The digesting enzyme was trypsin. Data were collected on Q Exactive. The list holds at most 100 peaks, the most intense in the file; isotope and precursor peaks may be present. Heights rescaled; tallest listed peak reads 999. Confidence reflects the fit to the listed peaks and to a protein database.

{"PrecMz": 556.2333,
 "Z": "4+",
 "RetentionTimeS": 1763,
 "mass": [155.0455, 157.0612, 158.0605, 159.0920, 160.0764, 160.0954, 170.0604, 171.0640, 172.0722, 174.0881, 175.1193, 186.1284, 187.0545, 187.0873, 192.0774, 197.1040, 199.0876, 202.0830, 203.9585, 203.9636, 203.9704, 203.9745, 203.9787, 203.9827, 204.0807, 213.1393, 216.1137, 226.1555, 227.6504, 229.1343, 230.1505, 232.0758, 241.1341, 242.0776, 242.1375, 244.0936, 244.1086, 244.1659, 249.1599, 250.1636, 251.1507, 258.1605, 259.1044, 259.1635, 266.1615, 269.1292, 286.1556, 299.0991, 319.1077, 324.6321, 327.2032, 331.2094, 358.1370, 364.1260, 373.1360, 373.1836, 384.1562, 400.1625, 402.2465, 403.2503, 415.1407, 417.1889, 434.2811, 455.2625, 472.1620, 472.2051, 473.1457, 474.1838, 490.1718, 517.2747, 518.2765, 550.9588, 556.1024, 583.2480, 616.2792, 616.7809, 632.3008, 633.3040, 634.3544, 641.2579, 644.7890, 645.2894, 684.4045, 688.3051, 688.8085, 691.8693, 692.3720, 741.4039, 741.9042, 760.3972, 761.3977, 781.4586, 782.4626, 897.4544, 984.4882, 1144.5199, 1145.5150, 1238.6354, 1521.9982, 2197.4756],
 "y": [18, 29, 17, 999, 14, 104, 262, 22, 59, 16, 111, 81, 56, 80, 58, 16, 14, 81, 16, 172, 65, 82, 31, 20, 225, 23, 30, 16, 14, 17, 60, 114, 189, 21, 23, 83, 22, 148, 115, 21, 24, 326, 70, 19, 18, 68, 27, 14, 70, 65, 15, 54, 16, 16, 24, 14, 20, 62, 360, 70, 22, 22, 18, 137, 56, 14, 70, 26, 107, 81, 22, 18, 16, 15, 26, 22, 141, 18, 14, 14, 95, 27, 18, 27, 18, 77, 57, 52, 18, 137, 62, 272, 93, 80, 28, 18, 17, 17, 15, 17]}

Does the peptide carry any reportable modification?
Reportable modification: yes; carbamidomethylation on C1 and carbamidomethylation on C12.

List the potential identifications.
C(+57.02)ASNGWGNSGSC(+57.02)SHKDDAGVR
Confidence: 99%

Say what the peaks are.
imm W (159.0920), imm W isotope (160.0954), NG internal (172.0722), SN-CO internal (174.0881), y1 (175.1193), SN internal (202.0830), a2 (204.0807), GW-CO internal (216.1137), b2 (232.0758), DAG internal (244.0936), GW internal (244.1086), SNG internal (259.1044), HK internal (266.1615), b3 (319.1077), y3 (331.2094), y4 (402.2465), y4 isotope (403.2503), b4-H2O (415.1407), b5-H2O (472.1620), b5-NH3 (473.1457), b5 (490.1718), y5 (517.2747), y5 isotope (518.2765), y11²⁺ (616.2792), y11²⁺ isotope (616.7809), y6 (632.3008), y6 isotope (633.3040), y12²⁺ (644.7890), y12²⁺ isotope (645.2894), y13²⁺ (688.3051), y13²⁺ isotope (688.8085), y7 (760.3972), y7 isotope (761.3977), y8 (897.4544), y9 (984.4882), y10 (1144.5199), y10 isotope (1145.5150)

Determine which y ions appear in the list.
y1, y3, y4, y5, y6, y7, y8, y9, y10, y11, y12 and y13.

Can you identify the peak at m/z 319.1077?
Ion b3 is the peak at m/z 319.1077: the first 3 residues (CAS), charge 1+.